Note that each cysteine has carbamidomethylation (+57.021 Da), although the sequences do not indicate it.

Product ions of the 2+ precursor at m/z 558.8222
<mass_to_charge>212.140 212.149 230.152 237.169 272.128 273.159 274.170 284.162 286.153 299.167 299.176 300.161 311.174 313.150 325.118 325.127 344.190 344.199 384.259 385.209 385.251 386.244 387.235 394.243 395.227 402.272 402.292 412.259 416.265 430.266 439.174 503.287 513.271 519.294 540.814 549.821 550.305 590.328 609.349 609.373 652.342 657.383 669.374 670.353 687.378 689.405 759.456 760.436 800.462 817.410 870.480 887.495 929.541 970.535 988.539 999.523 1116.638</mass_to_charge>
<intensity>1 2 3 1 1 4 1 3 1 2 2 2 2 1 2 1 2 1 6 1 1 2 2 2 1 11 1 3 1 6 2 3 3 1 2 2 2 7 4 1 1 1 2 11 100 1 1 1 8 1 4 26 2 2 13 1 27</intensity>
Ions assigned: 416.265 y3 +LQR | 503.287 y4 +S | 590.328 y5 +S | 687.378 y6 +P | 344.190 y6 2+ | 800.462 y7 +I | 887.495 y8 +S | 988.539 y9 +T | 230.152 b2 +KT | 430.266 b4 +SI | 286.153 y2-NH3 | 669.374 y6-H2O | 670.353 y6-NH3 | 870.480 y8-NH3 | 970.535 y9-H2O | 212.140 b2-H2O | 299.167 b3-H2O | 300.161 b3-NH3 | 412.259 b4-H2O | 402.272 a4 | 549.821 prec-H2O 2+ | 550.305 prec-NH3 2+ | 1116.638 prec | 385.209 internal SIPS
Candidate: KTSIPSSLQR
Match probability: 0.99
Elemental formula: C47H85N15O16
Calculated monoisotopic mass: 1115.6299 Da
Intensity explained: 80%
Cleavages seen: 7 of 9
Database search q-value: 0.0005
Order taken from the database: L8-R10

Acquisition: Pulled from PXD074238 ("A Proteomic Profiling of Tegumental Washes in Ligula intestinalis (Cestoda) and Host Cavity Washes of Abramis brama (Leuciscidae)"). Protease for the digest: trypsin. Acquisition was done on timsTOF Pro.